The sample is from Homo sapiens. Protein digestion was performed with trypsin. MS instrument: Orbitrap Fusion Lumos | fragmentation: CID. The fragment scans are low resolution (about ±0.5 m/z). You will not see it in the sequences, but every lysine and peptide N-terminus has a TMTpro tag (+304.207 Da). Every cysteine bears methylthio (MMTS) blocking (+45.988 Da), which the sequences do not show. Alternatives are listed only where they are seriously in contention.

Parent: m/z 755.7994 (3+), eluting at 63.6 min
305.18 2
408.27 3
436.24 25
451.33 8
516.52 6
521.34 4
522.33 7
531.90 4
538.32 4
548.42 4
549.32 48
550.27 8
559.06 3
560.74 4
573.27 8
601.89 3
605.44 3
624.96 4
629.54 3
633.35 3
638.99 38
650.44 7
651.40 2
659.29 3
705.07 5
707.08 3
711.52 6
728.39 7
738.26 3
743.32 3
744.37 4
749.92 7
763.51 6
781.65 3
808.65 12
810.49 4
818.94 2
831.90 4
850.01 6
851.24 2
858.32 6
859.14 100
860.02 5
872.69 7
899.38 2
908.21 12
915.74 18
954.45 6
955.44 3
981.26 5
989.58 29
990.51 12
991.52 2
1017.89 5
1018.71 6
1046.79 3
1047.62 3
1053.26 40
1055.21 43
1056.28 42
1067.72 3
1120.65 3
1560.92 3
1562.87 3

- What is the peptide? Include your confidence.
  MIPPTKPEIQAK
Confidence in the match: very high

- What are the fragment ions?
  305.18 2 unassigned
408.27 3 a_1
436.24 25 b_1
451.33 8 y_1
516.52 6 unassigned
521.34 4 a_2
522.33 7 y_2
531.90 4 unassigned
538.32 4 unassigned
548.42 4 unassigned
549.32 48 b_2
550.27 8 b_2 iso1
559.06 3 unassigned
560.74 4 unassigned
573.27 8 unassigned
601.89 3 unassigned
605.44 3 unassigned
624.96 4 unassigned
629.54 3 unassigned
633.35 3 y_3-NH3
638.99 38 b_6++
650.44 7 y_3
651.40 2 y_3 iso1
659.29 3 unassigned
705.07 5 unassigned
707.08 3 unassigned
711.52 6 y_7++
728.39 7 unassigned
738.26 3 unassigned
743.32 3 unassigned
744.37 4 unassigned
749.92 7 unassigned
763.51 6 y_4
781.65 3 unassigned
808.65 12 b_9++
810.49 4 y_9++
818.94 2 unassigned
831.90 4 unassigned
850.01 6 unassigned
851.24 2 unassigned
858.32 6 unassigned
859.14 100 y_10++
860.02 5 unassigned
872.69 7 b_10++
899.38 2 unassigned
908.21 12 b_11++
915.74 18 y_11++
954.45 6 unassigned
955.44 3 unassigned
981.26 5 unassigned
989.58 29 y_6
990.51 12 y_6 iso1
991.52 2 unassigned
1017.89 5 unassigned
1018.71 6 unassigned
1046.79 3 unassigned
1047.62 3 unassigned
1053.26 40 unassigned
1055.21 43 unassigned
1056.28 42 unassigned
1067.72 3 unassigned
1120.65 3 unassigned
1560.92 3 unassigned
1562.87 3 unassigned

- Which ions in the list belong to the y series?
  y1, y2, y3, y4, y6, y7, y9, y10 and y11.

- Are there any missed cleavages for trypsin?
  No.